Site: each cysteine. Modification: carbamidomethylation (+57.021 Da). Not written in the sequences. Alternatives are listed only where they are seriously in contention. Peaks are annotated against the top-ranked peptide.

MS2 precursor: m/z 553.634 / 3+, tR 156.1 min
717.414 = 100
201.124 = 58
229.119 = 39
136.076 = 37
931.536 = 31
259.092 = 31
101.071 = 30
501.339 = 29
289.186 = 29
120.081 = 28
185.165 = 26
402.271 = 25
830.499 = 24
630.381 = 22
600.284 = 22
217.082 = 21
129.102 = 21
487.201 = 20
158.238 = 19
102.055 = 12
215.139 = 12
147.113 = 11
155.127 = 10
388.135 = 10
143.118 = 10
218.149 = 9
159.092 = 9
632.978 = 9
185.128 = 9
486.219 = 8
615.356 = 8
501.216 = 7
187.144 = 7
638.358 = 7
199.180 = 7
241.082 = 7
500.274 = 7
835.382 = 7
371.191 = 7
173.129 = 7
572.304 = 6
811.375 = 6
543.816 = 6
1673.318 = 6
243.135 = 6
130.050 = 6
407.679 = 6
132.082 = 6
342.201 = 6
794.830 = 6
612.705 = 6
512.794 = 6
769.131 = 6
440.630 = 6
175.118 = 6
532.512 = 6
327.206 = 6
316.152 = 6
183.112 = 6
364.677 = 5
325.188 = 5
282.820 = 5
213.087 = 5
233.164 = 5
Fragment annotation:
y1+ +K: 147.113
y2+ +A: 218.149
y3+ +A: 289.186
y4+ +L: 402.271
y5+ +V: 501.339
y6+ +Q(deam): 630.381
y7+ +S: 717.414
y8+ +L: 830.499
y9+ +T: 931.536
b2+ +VE: 229.119
b4+ +EE: 487.201
b5+ +I: 600.284
y1-H2O+: 129.102
b7-H2O+: 811.375
a2+: 201.124
internal-LA: 185.128
internal-TL-CO: 187.144
internal-TL: 215.139
internal-SQ(deam): 217.082
internal-EE-H2O: 241.082
internal-EI: 243.135
internal-EE: 259.092
internal-SQ(deam)V: 316.152
internal-Q(deam)VL: 342.201
internal-EIQ: 371.191
internal-EEE: 388.135
internal-EEEI: 501.216
imm Q: 101.071
imm E: 102.055
Peptide: VEEEIQTLSQ(deam)VLAAK
Certainty: high, 99%
Monoisotopic mass: 1657.8774 Da | Explained intensity: 66% | Bonds covered: 12 of 14 | Protein's organism: Homo sapiens | Measured neutral mass: 1657.880 Da | Residues whose order the peaks leave open: V1-E2

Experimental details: Species of origin: Homo sapiens. Digestion: trypsin. These are HCD spectra.